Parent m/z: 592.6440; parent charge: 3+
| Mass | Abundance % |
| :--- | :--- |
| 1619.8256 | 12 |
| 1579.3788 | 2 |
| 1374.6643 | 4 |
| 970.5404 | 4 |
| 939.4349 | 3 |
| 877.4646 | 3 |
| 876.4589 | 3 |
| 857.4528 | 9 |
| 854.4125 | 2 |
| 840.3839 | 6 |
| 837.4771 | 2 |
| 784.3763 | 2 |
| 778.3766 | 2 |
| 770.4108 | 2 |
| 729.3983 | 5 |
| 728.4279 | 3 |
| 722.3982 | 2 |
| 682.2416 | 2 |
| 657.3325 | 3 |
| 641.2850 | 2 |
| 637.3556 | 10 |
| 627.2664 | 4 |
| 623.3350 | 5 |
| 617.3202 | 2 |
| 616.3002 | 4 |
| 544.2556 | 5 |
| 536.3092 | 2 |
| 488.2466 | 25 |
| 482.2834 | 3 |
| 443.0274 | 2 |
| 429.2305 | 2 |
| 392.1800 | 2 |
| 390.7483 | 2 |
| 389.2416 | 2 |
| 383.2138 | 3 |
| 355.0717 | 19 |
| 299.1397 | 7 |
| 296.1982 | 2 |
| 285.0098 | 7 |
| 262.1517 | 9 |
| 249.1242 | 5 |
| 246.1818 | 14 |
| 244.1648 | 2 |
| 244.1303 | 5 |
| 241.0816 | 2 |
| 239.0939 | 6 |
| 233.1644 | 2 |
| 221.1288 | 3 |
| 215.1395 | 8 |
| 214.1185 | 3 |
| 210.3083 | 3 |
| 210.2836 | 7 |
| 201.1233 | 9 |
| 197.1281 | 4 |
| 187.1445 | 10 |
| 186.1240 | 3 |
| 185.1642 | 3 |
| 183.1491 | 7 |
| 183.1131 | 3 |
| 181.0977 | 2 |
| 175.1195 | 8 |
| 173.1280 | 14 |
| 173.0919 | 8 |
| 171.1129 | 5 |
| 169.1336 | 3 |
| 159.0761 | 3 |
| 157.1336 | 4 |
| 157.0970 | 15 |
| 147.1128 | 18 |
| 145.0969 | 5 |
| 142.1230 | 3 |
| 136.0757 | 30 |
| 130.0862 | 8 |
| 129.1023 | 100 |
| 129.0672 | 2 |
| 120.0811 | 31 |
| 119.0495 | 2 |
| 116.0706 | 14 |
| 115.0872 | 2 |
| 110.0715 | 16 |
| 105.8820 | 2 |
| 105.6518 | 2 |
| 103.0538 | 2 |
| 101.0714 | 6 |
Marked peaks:
147.11: y1
246.18: y2
389.24: y3
536.31: y4
637.36: y5
837.48: y7
1619.83: y14
157.10: b2
392.18: b7^2
840.38: b8
130.09: y1-NH3
129.10: a2
120.08: immonium F
Peptide call: GVEERPDGVTVTFE[Methyl]VK
Est. probability: 90%
PTMs: methylation on E14; Chemical formula: C78H126N20O27; Bond coverage: 9 of 15; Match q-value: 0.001; From protein: Dihydrolipoyl dehydrogenase (pdhD, P21880); Location: 243-258; Organism: Bacillus subtilis; Residues whose order the peaks leave open: G1-V2, E3-D7, T10-V11

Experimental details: Organism of origin: Bacillus subtilis subsp. subtilis str. 168. Sample details: strain: 168. For digestion, trypsin was used. Instrument: Q Exactive.